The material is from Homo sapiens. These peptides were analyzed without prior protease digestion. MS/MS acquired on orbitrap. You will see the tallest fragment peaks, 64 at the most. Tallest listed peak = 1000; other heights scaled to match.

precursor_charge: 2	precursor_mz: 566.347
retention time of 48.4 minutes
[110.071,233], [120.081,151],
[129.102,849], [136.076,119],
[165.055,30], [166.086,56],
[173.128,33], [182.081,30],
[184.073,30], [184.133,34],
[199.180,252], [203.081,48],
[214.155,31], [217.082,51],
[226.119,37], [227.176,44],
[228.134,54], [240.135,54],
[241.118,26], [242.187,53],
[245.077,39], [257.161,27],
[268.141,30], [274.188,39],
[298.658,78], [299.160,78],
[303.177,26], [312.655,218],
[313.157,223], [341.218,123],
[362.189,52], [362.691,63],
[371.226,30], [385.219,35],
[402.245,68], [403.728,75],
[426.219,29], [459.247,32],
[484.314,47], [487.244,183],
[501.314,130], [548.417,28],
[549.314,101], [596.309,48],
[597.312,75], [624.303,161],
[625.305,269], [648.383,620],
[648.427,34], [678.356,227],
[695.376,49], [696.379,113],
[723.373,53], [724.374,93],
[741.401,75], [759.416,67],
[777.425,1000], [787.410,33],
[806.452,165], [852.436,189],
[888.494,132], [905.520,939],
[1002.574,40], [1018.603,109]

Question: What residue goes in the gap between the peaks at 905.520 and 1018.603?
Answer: gap=113.083; residue=leucine or isoleucine (L/I); residue mass=113.084

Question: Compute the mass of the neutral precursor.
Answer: With 1.00728 as the proton mass, (m/z − 1.00728) × 2 = 1130.679 Da.

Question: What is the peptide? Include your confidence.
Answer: {"LLKEFVQRV": "99%"}

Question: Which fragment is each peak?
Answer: immonium F (120.081) | a2 (199.180) | b2 (227.176) | int VQ (228.134) | int LK (242.187) | y2-NH3 (257.161) | y2 (274.188) | int LKE (371.226) | y3-NH3 (385.219) | y3 (402.245) | b4 (484.314) | y4 (501.314) | y5 (648.383) | y6-H2O (759.416) | y6 (777.425) | y7-NH3 (888.494) | y7 (905.520) | y8 (1018.603)

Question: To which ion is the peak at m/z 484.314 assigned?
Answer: Ion: b4. m/z: 484.314. Corresponds to the first 4 residues (LLKE), charge 1+.

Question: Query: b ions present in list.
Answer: b2 and b4.

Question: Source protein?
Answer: Collagen alpha-3(VI) chain (COL6A3, P12111), residues 1046 to 1054.

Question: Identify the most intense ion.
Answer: The peak at m/z 777.425 is y6: the last 6 residues (EFVQRV), charge 1+.